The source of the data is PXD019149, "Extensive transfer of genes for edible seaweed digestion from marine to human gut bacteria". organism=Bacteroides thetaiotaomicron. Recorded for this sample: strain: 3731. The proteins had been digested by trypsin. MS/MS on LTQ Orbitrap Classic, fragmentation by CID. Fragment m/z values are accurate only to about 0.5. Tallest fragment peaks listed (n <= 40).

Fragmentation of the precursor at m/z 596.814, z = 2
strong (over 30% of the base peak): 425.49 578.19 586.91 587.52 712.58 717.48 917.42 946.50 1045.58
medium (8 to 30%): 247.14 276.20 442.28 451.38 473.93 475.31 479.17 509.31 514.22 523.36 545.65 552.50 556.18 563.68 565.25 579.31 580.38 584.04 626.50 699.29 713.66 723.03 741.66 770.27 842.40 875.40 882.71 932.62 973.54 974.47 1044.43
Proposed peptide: FKAGAELSAAVE
Chance of being right: 99%
Chemical formula: C53H85N13O18; Theoretical neutral mass: 1191.6136 Da; Bonds covered: 6 of 11; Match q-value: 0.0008; Order not shown by the fragments: A3-A5, E6-L7, S8-A9, V11-E12
Fragment ions:
247.14,y2
276.20,b2
473.93,b10++
475.31,b5
523.36,y11++ or b11++
587.52,precursor-H2O++
717.48,b7
875.40,b9
917.42,y10
946.50,b10
1045.58,y11